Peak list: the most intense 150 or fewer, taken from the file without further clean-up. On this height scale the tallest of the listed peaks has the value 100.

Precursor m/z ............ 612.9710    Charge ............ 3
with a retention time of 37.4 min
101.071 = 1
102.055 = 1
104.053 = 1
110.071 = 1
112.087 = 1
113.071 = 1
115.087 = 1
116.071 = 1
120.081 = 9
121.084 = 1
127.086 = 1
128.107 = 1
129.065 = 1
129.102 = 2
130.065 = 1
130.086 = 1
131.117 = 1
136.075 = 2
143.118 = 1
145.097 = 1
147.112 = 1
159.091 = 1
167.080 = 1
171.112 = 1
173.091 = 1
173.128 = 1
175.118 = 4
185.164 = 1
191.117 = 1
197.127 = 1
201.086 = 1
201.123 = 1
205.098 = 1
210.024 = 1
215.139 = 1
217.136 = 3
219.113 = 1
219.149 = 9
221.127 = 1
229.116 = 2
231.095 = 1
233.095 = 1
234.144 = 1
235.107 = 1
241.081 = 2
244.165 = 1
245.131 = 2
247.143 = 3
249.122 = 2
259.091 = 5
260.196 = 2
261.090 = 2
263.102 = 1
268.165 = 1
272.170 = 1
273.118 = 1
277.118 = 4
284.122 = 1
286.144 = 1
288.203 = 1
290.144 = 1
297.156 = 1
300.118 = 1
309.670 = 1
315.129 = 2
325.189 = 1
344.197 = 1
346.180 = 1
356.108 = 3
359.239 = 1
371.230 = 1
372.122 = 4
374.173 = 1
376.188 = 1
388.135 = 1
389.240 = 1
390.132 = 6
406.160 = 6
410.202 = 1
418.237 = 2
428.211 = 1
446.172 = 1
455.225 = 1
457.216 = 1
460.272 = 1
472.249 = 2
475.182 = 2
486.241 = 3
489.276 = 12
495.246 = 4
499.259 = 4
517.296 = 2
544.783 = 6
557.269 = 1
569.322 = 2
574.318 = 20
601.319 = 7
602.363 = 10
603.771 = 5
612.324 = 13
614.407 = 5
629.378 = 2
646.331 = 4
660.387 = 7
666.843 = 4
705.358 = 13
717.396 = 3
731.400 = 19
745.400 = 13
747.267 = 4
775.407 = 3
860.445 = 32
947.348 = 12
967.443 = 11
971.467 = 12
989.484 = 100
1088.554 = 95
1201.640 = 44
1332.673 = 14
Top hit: VFEEMLVEEEIAKDR - confident, 99%
Mods: none
Chemical formula: C80H129N19O28S
Calculated monoisotopic mass: 1835.8975 Da
Error: -3.5 ppm
Intensity explained: 73%
Bonds covered: 13 of 14
From protein: Gamma carbonic anhydrase (PPAR00522_LOCUS14646, A0A7S0YK00)
Peak labels: 175.12 y1 | 290.14 y2 | 418.24 y3 | 489.28 y4 | 602.36 y5 | 731.40 y6 | 860.45 y7 | 989.48 y8 | 495.25 y8(2+) | 1088.55 y9 | 544.78 y9(2+) | 1201.64 y10 | 601.32 y10(2+) | 1332.67 y11 | 666.84 y11(2+) | 247.14 b2 | 376.19 b3 | 273.12 y2-NH3 | 472.25 y4-NH3 | 971.47 y8-H2O | 486.24 y8-H2O(2+) | 219.15 a2 | 201.12 int. VE-CO | 217.14 int. ML-CO | 229.12 int. VE | 231.10 int. EE-CO | 233.10 int. EM-CO | 241.08 int. EE-H2O | 245.13 int. ML | 249.12 int. FE-CO | 259.09 int. EE | 261.09 int. EM | 277.12 int. FE | 344.20 int. MLV | 372.12 int. EEM-H2O | 374.17 int. EML | 388.14 int. EEE | 390.13 int. EEM | 406.16 int. FEE | 102.06 E immonium | 104.05 M immonium | 112.09 R-NH3 immonium | 120.08 F immonium | 121.08 F immonium M+1

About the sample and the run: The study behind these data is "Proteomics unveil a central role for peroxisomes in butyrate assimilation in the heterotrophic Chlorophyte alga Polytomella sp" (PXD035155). The origin of the sample is Polytomella sp. SAG 198.80. Sample details: strain: SAG 198.80; material: cells; medium: HBP medium with butyrate (1 gC/L); time: exponential growth phase. enzyme=trypsin. Tandem mass spectra were obtained on Q Exactive HF.